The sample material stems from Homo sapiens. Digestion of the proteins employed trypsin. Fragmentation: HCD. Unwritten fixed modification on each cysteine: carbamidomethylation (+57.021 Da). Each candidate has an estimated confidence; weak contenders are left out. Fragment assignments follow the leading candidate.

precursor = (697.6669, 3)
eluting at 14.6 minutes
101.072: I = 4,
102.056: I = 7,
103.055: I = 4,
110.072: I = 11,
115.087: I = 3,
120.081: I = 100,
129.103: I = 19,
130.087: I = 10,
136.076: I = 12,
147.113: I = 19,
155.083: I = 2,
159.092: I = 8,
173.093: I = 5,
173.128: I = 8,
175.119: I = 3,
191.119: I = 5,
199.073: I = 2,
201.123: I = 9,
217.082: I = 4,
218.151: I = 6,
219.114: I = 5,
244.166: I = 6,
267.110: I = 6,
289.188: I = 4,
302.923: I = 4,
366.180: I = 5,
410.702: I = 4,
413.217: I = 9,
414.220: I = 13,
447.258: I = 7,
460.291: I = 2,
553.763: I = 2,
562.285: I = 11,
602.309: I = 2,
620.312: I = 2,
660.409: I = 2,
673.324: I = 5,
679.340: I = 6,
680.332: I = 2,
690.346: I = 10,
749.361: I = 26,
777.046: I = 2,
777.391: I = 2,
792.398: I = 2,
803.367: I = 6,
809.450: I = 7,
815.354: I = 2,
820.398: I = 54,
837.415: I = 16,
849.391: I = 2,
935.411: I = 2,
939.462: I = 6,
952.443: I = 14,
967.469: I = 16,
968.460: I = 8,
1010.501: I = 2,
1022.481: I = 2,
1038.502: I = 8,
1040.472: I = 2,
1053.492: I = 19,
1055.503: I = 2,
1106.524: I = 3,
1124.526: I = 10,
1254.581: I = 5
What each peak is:
mz,ion
101.072,imm. Q
102.056,imm. E
120.081,imm. F
129.103,y1-18
130.087,y1-17
136.076,imm. Y
147.113,y1
155.083,internal AT-18
173.093,internal AT
191.119,internal AF-28
199.073,internal SE-18
201.123,y2-17
217.082,internal SE
218.151,y2
219.114,internal AF
289.188,y3
366.180,b6-18^2
410.702,b7^2
447.258,y5
553.763,y11-18^2
562.285,y6
602.309,b5-18
620.312,b5
673.324,y7-17
690.346,y7
749.361,b6
792.398,a7
803.367,b7-17
820.398,b7
837.415,y8
935.411,y9-17
952.443,y9
967.469,b8
1038.502,b9
1053.492,y10
1106.524,y11-18
1124.526,y11
1254.581,b11
Top hit: [+43.0058]-RLYGSEAFATDFQDSAAAK
Estimated probability: 0.99
PTMs: carbamylation on the N-terminus | Molecular formula: C91H135N25O32 | Monoisotopic mass: 2089.9705 Da | Mass error: +4.0 ppm | Backbone bonds with an ion: 13 of 18 | Protein: Alpha-1-antichymotrypsin (SERPINA3, P01011) | Neutral mass: 2089.979 Da